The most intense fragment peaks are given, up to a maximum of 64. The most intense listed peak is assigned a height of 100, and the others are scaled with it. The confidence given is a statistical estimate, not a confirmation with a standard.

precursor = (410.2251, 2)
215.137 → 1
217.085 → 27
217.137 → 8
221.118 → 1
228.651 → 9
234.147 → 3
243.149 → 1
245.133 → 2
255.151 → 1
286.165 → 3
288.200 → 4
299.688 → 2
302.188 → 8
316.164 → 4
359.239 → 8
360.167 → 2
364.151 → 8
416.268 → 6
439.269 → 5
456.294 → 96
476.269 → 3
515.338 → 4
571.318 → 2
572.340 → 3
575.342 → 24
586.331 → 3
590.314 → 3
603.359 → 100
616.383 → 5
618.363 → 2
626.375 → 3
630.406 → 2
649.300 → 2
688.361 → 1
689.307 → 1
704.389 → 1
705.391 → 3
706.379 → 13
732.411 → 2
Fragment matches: 288.200 y2 +IR | 359.239 y3 +A | 456.294 y4 +P | 228.651 y4++ | 603.359 y5 +F | 302.188 y5++ | 732.411 y6 +E | 217.085 b2 +SE | 364.151 b3 +F | 439.269 y4-NH3 | 586.331 y5-NH3 | 316.164 internal-FPA
Candidate peptides:
  SEFPAIR, probability 90%
Modified residues: none
Formula: C37H58N10O11
Error: +8.5 ppm
Matched intensity: 73%
Cleavages seen: 5 of 6
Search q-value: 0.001
Neutral mass: 818.436 Da

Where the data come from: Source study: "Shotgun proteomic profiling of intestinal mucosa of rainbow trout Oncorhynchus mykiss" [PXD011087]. Sample source (organism): Oncorhynchus mykiss. Sample details: material: posterior intestinal mucosa; treatment: Yersinia ruckeri biotype 2 (A7959-11) bath exposure; time: 3 days post exposure; extract: FASP tryptic digest. Peptides were generated by digestion with trypsin. For these measurements the instrument was TripleTOF 5600.